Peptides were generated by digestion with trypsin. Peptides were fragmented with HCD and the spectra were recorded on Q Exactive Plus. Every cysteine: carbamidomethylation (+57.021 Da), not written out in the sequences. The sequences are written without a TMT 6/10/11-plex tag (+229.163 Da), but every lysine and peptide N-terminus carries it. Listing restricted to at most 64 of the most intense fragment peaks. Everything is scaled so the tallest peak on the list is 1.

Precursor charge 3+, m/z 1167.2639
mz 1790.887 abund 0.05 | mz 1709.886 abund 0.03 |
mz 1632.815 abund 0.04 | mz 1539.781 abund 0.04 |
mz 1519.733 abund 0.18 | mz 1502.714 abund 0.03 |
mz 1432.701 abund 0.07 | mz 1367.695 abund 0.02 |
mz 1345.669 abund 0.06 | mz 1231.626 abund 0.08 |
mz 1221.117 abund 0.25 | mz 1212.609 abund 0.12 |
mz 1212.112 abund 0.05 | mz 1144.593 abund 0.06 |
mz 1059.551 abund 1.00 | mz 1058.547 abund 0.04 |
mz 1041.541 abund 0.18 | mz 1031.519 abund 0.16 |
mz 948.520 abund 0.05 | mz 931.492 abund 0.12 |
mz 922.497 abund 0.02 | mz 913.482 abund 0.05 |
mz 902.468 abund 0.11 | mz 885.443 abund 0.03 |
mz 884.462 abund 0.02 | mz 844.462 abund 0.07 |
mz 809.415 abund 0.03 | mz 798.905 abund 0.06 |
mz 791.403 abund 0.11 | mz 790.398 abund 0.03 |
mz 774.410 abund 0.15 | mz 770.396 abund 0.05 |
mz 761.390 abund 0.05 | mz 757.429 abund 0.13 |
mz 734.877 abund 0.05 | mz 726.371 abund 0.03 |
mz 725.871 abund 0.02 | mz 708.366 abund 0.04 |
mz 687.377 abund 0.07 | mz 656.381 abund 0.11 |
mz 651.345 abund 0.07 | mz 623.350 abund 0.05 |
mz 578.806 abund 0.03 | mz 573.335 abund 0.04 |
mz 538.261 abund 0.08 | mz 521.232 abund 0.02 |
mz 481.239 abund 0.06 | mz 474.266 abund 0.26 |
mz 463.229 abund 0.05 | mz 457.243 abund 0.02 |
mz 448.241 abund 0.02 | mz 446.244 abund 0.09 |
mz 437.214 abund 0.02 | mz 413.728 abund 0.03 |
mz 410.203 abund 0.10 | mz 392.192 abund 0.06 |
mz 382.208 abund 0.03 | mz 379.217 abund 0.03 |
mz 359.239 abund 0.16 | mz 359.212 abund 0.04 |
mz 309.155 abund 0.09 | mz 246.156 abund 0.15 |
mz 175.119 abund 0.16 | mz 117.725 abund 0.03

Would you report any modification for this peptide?
The answer is no.

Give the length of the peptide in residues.
Number of residues: 32.

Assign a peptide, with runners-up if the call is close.
ESPLTSSQPPNTAGLGTISSNSLEQSNVDLAR
Posterior probability: 0.99

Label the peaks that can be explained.
1059.55 = b8, 474.27 = y4, 1221.12 = y24(2+), 1519.73 = y14, 1041.54 = b8-18, 359.24 = y3, 175.12 = y1, 1031.52 = y9, 246.16 = y2, 774.41 = y7, 757.43 = b5, 931.49 = b7, 1212.61 = y24-17(2+), 656.38 = b4, 902.47 = y8, 410.20 = int. SQPP, 446.24 = b2, 309.16 = int. PPN, 538.26 = int. PPNTAG, 1231.63 = y11, 844.46 = b6, 687.38 = y6, 1432.70 = y13, 1144.59 = y10, 481.24 = int. PPNTA, 1345.67 = y12, 1212.11 = y24-18(2+), 1790.89 = y17, 913.48 = b7-18, 573.34 = y5, 1539.78 = b13, 359.21 = b1, 1632.82 = y15, 1502.71 = y14-17, 885.44 = y8-17, 1709.89 = b15, 457.24 = y4-17, 437.21 = int. QPPN, 884.46 = y8-18, 1367.70 = b11

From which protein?
Flagellar hook protein FlgE (DQK91_02065, A0A6P1ZQF5), residues 500 to 531.

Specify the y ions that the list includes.
y1, y2, y3, y4, y5, y6, y7, y8, y9, y10, y11, y12, y13, y14, y15, y17 and y24.